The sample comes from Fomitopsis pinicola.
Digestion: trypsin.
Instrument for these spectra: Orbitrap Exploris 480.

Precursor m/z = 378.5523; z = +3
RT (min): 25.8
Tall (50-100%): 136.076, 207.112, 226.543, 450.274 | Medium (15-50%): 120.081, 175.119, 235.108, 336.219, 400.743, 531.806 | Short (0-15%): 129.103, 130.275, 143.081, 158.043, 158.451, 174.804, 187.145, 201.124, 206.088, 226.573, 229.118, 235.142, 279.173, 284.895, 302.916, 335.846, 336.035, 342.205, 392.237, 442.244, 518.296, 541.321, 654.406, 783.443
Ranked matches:
#1 AYVELVQRR (prob. 99%)
PTMs: none
Calculated mass: 1132.6353 Da
Precursor mass error: -0.2 ppm
Intensity explained: 67%
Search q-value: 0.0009
Observed mass: 1132.635 Da
Peak identities: 175.119 y1 | 336.219 y5(2+) | 400.743 y6(2+) | 450.274 y7(2+) | 531.806 y8(2+) | 235.108 b2 | 541.321 y4-NH3 | 654.406 y5-NH3 | 783.443 y6-NH3 | 207.112 a2 | 201.124 int VE-CO | 229.118 int VE | 342.205 int VEL | 136.076 immonium Y